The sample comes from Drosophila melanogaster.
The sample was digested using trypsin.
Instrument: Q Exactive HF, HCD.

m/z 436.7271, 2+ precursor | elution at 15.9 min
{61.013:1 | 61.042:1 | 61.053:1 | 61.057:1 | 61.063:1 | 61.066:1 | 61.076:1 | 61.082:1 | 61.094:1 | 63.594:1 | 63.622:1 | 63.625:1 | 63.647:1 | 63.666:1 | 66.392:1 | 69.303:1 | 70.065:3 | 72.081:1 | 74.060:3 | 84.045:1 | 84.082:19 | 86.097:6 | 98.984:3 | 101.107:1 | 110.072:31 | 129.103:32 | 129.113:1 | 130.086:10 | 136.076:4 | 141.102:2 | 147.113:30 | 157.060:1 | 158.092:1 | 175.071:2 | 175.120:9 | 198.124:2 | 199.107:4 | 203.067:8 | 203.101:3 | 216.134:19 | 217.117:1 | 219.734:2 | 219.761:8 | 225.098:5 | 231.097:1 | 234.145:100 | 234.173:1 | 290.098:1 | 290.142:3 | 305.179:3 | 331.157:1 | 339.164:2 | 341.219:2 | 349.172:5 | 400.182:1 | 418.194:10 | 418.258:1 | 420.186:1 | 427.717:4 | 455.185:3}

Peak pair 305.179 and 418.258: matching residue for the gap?
Observed difference: 113.079. Matching residue: leucine or isoleucine (L/I). Residue mass: 113.084.

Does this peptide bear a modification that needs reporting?
No.

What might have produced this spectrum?
HSTEIASK
Assignment confidence: confident
Other contenders: n/a

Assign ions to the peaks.
  147.113 y1 +K
  234.145 y2 +S
  305.179 y3 +A
  418.258 y4 +I
  225.098 b2 +HS
  455.185 b4 +TE
  129.103 y1-H2O
  130.086 y1-NH3
  216.134 y2-H2O
  217.117 y2-NH3
  427.717 parent-H2O++
  203.101 TE-CO internal
  231.097 TE internal
  74.060 imm. T
  84.045 imm. E-H2O
  84.082 imm. K-NH3
  86.097 imm. L/I
  101.107 imm. K
  110.072 imm. H